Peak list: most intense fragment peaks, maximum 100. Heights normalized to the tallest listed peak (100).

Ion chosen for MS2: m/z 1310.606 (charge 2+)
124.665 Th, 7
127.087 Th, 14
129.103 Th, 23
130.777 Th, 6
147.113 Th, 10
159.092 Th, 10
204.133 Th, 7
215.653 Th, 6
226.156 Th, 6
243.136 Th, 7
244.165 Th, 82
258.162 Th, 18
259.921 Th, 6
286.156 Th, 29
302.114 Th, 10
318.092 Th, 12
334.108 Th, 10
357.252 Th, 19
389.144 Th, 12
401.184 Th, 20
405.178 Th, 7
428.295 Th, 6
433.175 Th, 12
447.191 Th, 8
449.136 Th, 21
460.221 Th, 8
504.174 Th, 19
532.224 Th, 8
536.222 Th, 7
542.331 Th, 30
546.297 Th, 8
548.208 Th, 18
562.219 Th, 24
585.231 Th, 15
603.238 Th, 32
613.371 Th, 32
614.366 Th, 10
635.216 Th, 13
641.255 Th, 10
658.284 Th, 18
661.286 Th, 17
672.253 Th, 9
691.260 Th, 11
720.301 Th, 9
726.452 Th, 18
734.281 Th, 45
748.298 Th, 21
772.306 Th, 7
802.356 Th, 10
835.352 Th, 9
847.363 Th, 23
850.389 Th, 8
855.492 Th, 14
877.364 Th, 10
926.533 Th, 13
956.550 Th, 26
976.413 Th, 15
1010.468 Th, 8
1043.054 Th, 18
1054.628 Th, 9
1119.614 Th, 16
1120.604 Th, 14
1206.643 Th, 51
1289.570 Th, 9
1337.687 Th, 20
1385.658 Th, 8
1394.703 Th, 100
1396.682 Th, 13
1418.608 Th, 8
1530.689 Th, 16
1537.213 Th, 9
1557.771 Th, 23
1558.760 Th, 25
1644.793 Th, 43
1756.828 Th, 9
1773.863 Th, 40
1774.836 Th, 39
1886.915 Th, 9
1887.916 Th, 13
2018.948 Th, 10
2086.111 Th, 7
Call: VWDSDMIESYGMSYTELANALPK (confidence 0.99)
PTMs: none
Molecular formula: C116H174N26O39S2
Bond coverage: 20 of 22
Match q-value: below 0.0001
Protein: S1/P1 nuclease (Celly_0503, F0RA09)
Protein positions: 165-187
Neutral mass: 2619.197 Da
Peak assignments: 129.103 y1-H2O | 147.113 y1 | 159.092 W immonium | 226.156 y2-H2O | 243.136 internal IE | 244.165 y2 | 258.162 a2 | 286.156 b2 | 302.114 internal WD | 318.092 internal DSD | 334.108 internal SDM | 357.252 y3 | 389.144 internal WDS | 401.184 b3 | 428.295 y4 | 447.191 internal SDMI | 449.136 internal DSDM | 504.174 internal WDSD | 542.331 y5 | 585.231 b5-H2O | 603.238 b5 | 613.371 y6 | 726.452 y7 | 734.281 b6 | 847.363 b7 | 855.492 y8 | 956.550 y9 | 976.413 b8 | 1119.614 y10 | 1206.643 y11 | 1337.687 y12 | 1394.703 y13 | 1557.771 y14 | 1644.793 y15 | 1756.828 y16-NH3 | 1773.863 y16 | 1886.915 y17 | 1887.916 y17 isotope

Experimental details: Species in the dataset: Cellulophaga lytica and Pseudosulfitobacter pseudonitzschiae. Sample conditions: material: cells from agar colonies; medium: RMAR agar (1.2% agar). enzyme=trypsin. Data were collected with HCD fragmentation on Orbitrap Exploris 480.